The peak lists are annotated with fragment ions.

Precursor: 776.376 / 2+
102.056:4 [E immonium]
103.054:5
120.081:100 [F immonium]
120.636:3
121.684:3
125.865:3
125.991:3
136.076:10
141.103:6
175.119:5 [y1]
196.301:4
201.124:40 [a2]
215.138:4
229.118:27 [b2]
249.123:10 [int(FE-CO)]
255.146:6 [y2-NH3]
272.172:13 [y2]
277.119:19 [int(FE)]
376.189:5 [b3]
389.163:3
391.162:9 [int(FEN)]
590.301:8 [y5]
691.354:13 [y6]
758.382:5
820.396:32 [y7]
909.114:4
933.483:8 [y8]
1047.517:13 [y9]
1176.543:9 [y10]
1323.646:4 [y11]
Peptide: DLFENIETGNFPR (high)
PTMs: none; Chemical formula: C69H102N18O23; Calculated monoisotopic mass: 1550.7365 Da; Explained intensity: 86%; Backbone bonds with an ion: 9 of 12; Source protein: Catalase (katE1, Q0K737); Taxon: Cupriavidus necator; Precursor neutral mass: 1550.737 Da; Order taken from the database: D1-L2, G9-F11

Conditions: The sample under study is from Cupriavidus necator H16. Sample conditions: strain: Re2058/pCB113 (derived from H16); material: promoter pull-down eluate from crude protein extract; medium: mineral salts medium with canola oil and urea; treatment: promoter DNA pull-down. The protease used was trypsin. Measurements were performed with Q Exactive HF as the instrument. Processing: isotope clusters collapsed and converted to charge 1; other peaks left as measured.